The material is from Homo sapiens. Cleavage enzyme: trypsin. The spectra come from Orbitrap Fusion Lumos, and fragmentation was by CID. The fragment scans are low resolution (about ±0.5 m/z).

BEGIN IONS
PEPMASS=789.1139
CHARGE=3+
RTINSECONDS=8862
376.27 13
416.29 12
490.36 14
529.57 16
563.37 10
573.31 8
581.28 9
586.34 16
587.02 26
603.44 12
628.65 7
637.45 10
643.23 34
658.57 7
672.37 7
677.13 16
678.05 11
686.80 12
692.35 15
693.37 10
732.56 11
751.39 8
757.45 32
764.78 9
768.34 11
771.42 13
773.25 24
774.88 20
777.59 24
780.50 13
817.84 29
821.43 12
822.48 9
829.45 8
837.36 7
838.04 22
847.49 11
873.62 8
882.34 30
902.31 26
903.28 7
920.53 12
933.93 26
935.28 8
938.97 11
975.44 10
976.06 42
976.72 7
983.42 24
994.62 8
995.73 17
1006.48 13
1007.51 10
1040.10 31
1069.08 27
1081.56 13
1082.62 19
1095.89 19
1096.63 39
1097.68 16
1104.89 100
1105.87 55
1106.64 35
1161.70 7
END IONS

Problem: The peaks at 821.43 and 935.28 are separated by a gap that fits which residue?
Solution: They sit 113.85 apart, and that matches asparagine (N) (residue mass 114.04).

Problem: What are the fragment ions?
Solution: 529.57 [y7++] | 573.31 [y8++ +S] | 773.25 [y12++] | 837.36 [y13++ +E] | 902.31 [y14++ +E] | 975.44 [y15++ +F] | 416.29 [b1 +[TMT6plex]-W] | 563.37 [b2 +F] | 692.35 [b3 +E] | 821.43 [b4 +E] | 935.28 [b5 +N] | 1006.48 [b6 +A] | 983.42 [b13++] | 1007.51 [b6 13C]

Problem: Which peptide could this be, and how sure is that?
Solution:
#1 [TMT6plex]-WFEENASQSTVK[TMT6plex]VLIR | 0.99

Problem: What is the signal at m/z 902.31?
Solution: m/z 902.31 is labelled y14++, which refers to the last 14 residues (EENASQSTVKVLIR), charge 2+.

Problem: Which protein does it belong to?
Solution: Interleukin enhancer-binding factor 2 (ILF2, Q12905), residues 210 to 225.